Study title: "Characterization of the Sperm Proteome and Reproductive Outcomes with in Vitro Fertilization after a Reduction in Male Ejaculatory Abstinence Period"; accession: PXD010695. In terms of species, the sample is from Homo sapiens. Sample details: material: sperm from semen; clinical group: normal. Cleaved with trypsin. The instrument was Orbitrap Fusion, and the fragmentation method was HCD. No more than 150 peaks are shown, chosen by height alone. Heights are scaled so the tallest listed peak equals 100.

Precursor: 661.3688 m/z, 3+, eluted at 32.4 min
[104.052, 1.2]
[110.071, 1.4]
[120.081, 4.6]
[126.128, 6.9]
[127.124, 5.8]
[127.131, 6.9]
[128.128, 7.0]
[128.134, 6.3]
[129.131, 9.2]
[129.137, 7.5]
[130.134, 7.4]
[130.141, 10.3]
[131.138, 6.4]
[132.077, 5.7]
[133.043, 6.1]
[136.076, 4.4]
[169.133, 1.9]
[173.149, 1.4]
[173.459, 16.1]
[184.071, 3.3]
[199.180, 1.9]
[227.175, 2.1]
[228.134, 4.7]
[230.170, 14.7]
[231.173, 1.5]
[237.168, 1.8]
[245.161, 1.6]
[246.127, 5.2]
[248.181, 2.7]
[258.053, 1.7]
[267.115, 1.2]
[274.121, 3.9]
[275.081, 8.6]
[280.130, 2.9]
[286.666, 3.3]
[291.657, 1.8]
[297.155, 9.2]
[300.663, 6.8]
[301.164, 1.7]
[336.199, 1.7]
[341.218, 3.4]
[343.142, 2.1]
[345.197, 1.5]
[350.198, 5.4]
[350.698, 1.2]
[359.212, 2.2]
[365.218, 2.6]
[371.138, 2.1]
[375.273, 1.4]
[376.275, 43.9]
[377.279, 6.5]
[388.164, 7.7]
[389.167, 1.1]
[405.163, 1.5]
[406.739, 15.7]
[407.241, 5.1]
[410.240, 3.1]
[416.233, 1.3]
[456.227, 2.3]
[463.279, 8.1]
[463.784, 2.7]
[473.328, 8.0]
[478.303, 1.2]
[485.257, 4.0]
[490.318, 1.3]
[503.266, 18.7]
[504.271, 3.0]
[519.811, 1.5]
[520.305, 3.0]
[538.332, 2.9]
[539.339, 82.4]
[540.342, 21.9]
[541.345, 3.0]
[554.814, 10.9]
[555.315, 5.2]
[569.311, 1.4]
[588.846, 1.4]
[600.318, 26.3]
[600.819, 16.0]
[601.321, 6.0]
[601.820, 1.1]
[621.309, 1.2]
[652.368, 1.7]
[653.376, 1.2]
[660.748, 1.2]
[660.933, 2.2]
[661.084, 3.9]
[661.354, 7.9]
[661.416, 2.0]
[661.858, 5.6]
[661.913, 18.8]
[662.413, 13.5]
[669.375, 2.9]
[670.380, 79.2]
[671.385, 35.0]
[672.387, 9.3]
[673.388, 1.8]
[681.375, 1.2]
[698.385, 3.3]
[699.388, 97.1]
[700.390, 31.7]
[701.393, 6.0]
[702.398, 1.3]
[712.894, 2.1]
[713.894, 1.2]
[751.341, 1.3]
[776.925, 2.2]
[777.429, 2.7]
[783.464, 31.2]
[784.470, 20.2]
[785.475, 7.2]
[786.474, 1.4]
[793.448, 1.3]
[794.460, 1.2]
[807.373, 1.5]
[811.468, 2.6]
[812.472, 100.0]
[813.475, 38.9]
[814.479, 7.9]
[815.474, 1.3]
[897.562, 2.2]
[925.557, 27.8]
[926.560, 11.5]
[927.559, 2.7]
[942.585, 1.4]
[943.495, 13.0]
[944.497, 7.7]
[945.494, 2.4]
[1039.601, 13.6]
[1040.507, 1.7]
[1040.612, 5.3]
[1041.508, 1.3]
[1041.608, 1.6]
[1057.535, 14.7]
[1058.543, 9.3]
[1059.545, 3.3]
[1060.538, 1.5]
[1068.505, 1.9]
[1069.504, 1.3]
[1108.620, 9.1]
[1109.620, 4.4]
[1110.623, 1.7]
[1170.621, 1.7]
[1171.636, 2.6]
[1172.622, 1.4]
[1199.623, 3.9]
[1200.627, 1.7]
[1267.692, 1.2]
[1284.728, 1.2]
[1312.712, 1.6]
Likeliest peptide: [+229.1629]-EGSPVLLNC[+57.0215]LMYK[+229.1629] (99%)
Explained intensity: 77% | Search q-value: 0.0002 | From protein: Dolichyl-diphosphooligosaccharide--protein glycosyltransferase subunit STT3A (STT3A, P46977) | Position in protein: 629-641 | Neutral mass: 1981.085 Da
Marked peaks: 376.275 [y1], 539.339 [y2], 670.380 [y3], 783.464 [y4], 943.495 [y5], 1057.535 [y6], 1170.621 [y7], 359.212 [b1], 416.233 [b2], 503.266 [b3], 600.318 [b4], 699.388 [b5], 812.472 [b6], 925.557 [b7], 1039.601 [b8], 1199.623 [b9], 1312.712 [b10], 652.368 [y3-H2O], 1040.507 [y6-NH3], 485.257 [b3-H2O], 681.375 [b5-H2O], 897.562 [a7], 1171.636 [a9], 199.180 [LL-CO internal], 227.175 [LL internal], 228.134 [LN internal], 246.127 [C[+57.0215]L-CO internal], 274.121 [C[+57.0215]L internal], 275.081 [NC[+57.0215] internal], 341.218 [LLN internal], 388.164 [LNC[+57.0215] internal], 405.163 [C[+57.0215]LM internal], 104.052 [imm. M], 133.043 [imm. C(cam)], 136.076 [imm. Y], 230.170 [whole tag], 126.128 [reporter ion], 127.124 [reporter ion], 127.131 [reporter ion], 128.128 [reporter ion], 128.134 [reporter ion], 129.131 [reporter ion], 129.137 [reporter ion], 130.134 [reporter ion], 130.141 [reporter ion], 131.138 [reporter ion], 231.173 [whole tag isotope], 377.279 [y1 isotope], 389.167 [LNC[+57.0215] internal isotope], 504.271 [b3 isotope], 540.342 [y2 isotope], 541.345 [y2 2nd isotope], 601.321 [b4 isotope], 653.376 [y3-H2O isotope], 671.385 [y3 isotope], 672.387 [y3 2nd isotope], 673.388 [y3 3rd isotope], 700.390 [b5 isotope], 701.393 [b5 2nd isotope], 702.398 [b5 3rd isotope], 784.470 [y4 isotope], 785.475 [y4 2nd isotope], 786.474 [y4 3rd isotope], 813.475 [b6 isotope], 814.479 [b6 2nd isotope], 926.560 [b7 isotope], 927.559 [b7 2nd isotope], 944.497 [y5 isotope], 945.494 [y5 2nd isotope], 1040.612 [b8 isotope], 1041.508 [y6-NH3 isotope], 1041.608 [b8 2nd isotope], 1058.543 [y6 isotope], 1059.545 [y6 2nd isotope], 1200.627 [b9 isotope]